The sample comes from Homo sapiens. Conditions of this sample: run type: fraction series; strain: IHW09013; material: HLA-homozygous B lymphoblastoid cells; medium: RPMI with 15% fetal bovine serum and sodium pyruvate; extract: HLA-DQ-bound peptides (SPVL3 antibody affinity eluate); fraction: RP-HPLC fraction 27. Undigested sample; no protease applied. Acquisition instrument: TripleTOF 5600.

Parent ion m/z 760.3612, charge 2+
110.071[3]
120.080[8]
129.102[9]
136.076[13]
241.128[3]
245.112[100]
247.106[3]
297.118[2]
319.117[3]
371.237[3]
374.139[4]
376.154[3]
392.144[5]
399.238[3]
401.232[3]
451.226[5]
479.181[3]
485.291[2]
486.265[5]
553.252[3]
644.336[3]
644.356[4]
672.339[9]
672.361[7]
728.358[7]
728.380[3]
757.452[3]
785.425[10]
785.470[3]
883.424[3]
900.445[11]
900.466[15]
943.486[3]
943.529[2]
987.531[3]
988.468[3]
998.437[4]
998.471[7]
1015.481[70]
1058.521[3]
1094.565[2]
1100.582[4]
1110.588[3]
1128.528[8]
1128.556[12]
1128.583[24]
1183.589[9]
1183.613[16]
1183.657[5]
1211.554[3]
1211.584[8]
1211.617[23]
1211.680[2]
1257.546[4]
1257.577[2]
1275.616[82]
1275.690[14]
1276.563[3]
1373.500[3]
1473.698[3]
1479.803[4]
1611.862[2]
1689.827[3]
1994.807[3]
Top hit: RELSWLDDLM[Oxidation]PE
Assignment confidence: 99%
Competing matches: -
Mods: oxidation on M10
Explained intensity: 60%
Bond coverage: 8 of 11
Peak identities: 245.11 [y2], 1275.62 [b10], 1015.48 [b8], 900.47 [b7], 1128.56 [b9], 785.43 [b6], 672.34 [b5], 1211.58 [b10-CH4SO], 728.36 [precursor-CH4SO^2], 998.47 [b8-NH3], 392.14 [y3], 486.27 [b4], 1100.58 [a9], 374.14 [y3-H2O], 644.36 [a5], 371.24 [a3], 1110.59 [b9-H2O], 883.42 [b7-NH3], 376.15 [internal DLM[Oxidation]], 399.24 [b3], 1257.58 [b10-H2O]